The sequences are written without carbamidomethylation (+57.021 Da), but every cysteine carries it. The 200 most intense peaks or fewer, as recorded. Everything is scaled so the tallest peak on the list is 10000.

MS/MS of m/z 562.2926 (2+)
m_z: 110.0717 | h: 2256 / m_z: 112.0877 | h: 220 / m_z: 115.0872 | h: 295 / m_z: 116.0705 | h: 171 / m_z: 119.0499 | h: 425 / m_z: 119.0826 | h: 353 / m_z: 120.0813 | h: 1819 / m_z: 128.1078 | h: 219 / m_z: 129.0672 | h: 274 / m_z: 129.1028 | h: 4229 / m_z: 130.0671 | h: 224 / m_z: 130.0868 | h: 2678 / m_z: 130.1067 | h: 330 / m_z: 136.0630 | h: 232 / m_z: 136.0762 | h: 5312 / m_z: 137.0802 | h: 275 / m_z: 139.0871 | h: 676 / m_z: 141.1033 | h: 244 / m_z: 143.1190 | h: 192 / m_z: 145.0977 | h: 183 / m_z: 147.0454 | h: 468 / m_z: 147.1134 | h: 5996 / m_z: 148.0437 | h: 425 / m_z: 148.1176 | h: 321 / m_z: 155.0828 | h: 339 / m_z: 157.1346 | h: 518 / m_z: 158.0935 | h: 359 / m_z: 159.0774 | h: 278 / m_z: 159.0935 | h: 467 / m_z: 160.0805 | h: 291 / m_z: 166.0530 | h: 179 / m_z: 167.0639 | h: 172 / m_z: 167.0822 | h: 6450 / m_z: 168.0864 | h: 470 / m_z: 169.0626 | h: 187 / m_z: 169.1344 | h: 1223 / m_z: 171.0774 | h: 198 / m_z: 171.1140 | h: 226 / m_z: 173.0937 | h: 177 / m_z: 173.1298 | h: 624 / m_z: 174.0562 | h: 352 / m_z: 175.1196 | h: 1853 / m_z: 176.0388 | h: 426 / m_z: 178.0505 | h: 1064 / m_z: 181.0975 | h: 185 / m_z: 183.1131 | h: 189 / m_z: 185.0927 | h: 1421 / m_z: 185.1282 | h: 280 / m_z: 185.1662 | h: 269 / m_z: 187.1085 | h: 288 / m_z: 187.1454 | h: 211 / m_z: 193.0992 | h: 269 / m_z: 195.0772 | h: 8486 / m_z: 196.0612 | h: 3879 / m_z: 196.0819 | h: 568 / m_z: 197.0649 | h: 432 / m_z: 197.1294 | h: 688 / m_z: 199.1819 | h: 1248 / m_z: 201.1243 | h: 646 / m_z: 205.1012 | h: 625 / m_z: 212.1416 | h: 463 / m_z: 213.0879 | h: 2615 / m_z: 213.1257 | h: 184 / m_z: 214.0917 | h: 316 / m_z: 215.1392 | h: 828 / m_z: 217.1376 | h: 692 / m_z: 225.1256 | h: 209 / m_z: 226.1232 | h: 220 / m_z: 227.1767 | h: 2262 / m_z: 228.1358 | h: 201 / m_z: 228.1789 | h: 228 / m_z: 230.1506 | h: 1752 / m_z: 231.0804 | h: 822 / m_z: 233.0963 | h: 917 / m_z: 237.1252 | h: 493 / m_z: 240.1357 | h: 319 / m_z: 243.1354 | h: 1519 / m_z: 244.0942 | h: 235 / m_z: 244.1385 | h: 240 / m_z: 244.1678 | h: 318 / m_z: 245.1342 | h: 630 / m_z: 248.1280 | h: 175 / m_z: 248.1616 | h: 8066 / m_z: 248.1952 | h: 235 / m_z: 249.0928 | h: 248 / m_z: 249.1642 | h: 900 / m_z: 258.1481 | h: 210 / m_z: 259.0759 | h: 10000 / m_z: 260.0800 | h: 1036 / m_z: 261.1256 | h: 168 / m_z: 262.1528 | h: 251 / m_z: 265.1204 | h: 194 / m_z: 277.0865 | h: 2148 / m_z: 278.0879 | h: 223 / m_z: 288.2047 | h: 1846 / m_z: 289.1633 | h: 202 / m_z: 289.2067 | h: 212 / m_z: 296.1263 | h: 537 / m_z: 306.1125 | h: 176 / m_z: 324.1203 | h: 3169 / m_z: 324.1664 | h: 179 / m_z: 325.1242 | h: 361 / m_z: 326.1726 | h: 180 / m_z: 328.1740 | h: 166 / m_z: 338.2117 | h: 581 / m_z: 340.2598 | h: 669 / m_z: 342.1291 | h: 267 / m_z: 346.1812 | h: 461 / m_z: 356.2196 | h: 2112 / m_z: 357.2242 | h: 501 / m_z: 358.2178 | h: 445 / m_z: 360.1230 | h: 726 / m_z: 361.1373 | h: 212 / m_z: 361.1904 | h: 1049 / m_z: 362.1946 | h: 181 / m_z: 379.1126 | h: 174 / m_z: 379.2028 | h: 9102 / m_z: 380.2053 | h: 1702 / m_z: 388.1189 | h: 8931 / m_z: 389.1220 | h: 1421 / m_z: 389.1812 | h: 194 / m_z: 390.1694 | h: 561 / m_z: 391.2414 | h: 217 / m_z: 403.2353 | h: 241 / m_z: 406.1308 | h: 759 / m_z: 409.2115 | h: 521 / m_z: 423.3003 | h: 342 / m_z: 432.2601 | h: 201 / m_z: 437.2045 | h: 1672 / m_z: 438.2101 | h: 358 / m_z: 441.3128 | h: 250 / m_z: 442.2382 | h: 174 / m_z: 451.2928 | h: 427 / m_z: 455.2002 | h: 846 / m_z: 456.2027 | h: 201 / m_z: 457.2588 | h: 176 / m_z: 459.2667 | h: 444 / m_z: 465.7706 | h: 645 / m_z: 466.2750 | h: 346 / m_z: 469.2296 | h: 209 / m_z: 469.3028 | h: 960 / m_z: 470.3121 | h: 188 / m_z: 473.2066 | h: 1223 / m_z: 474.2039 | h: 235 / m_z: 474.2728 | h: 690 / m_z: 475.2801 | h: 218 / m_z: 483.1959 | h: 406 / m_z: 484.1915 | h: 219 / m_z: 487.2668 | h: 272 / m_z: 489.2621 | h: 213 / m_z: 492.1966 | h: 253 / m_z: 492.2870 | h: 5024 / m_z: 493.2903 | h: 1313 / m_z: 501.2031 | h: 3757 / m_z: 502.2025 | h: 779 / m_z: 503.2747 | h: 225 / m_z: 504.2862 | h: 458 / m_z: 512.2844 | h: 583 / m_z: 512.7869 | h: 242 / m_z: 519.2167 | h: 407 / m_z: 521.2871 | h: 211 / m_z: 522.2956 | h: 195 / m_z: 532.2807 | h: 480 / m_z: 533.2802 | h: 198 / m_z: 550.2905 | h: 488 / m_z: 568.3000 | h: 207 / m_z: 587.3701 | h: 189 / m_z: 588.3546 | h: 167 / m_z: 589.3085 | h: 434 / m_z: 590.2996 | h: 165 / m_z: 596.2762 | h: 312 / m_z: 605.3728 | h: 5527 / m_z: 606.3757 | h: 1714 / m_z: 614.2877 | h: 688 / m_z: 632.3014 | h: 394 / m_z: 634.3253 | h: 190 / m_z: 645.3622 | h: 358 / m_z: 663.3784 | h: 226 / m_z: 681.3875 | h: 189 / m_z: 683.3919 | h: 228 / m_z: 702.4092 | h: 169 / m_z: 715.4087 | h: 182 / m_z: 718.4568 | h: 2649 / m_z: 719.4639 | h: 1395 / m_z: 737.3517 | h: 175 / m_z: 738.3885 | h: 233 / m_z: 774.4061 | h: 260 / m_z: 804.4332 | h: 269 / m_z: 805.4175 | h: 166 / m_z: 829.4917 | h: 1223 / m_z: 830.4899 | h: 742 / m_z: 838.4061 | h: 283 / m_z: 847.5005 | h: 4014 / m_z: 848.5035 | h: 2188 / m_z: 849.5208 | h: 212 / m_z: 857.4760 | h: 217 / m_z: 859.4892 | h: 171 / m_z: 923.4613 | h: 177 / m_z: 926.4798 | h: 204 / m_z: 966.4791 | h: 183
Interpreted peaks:
| m/z | ion |
|---|---|
| 147.1134 | y1 +K |
| 248.1616 | y2 +T |
| 379.2028 | y3 +M |
| 492.2870 | y4 +I |
| 605.3728 | y5 +L |
| 718.4568 | y6 +L |
| 847.5005 | y7 +E |
| 277.0865 | b2 +EM(ox) |
| 406.1308 | b3 +E |
| 519.2167 | b4 +L |
| 632.3014 | b5 +L |
| 129.1028 | y1-H2O |
| 130.0868 | y1-NH3 |
| 230.1506 | y2-H2O |
| 361.1904 | y3-H2O |
| 474.2728 | y4-H2O |
| 829.4917 | y7-H2O |
| 489.2621 | y8-NH3 2+ |
| 213.0879 | b2-CH4SO |
| 259.0759 | b2-H2O |
| 342.1291 | b3-CH4SO |
| 388.1189 | b3-H2O |
| 501.2031 | b4-H2O |
| 568.3000 | b5-CH4SO |
| 614.2877 | b5-H2O |
| 681.3875 | b6-CH4SO |
| 249.0928 | a2 |
| 199.1819 | internal LL-CO |
| 205.1012 | internal MT-CO |
| 215.1392 | internal EL-CO |
| 217.1376 | internal IM-CO |
| 225.1256 | internal EL-H2O |
| 227.1767 | internal LL |
| 233.0963 | internal MT |
| 243.1354 | internal EL |
| 245.1342 | internal IM |
| 338.2117 | internal ELL-H2O |
| 340.2598 | internal LLI |
| 346.1812 | internal IMT |
| 356.2196 | internal ELL |
| 358.2178 | internal LIM |
| 390.1694 | internal M(ox)EL |
| 459.2667 | internal LIMT |
| 469.3028 | internal ELLI |
| 130.1067 | y1-H2O isotope |
| 148.1176 | y1 isotope |
| 214.0917 | b2-CH4SO isotope |
| 228.1789 | internal LL isotope |
| 244.1385 | internal EL isotope |
| 249.1642 | y2 isotope |
| 260.0800 | b2-H2O isotope |
| 278.0879 | b2 isotope |
| 357.2242 | internal ELL isotope |
| 362.1946 | y3-H2O isotope |
| 380.2053 | y3 isotope |
| 389.1220 | b3-H2O isotope |
| 475.2801 | y4-H2O isotope |
| 493.2903 | y4 isotope |
| 502.2025 | b4-H2O isotope |
| 606.3757 | y5 isotope |
| 719.4639 | y6 isotope |
| 830.4899 | y7-H2O isotope |
| 848.5035 | y7 isotope |
What it could be:
1) EM(ox)ELLIMTK, probability 0.99
PTMs: oxidation on M2
Precursor mass error: +3.7 ppm
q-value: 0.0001
Source protein: Collagen alpha-1(XVII) chain (COL17A1, Q9UMD9)
Location: 357-365
Neutral mass: 1122.571 Da

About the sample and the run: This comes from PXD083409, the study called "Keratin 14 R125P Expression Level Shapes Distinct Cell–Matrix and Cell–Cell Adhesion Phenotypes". Sample: Homo sapiens. Sample details: material: integrin adhesion complexes from keratinocytes; time: 72 h culture; extract: DTBP-crosslinked integrin adhesion complex isolation, in-gel trypsin digestion. Peptides were produced with trypsin as the protease. Analysis was carried out on Q Exactive HF.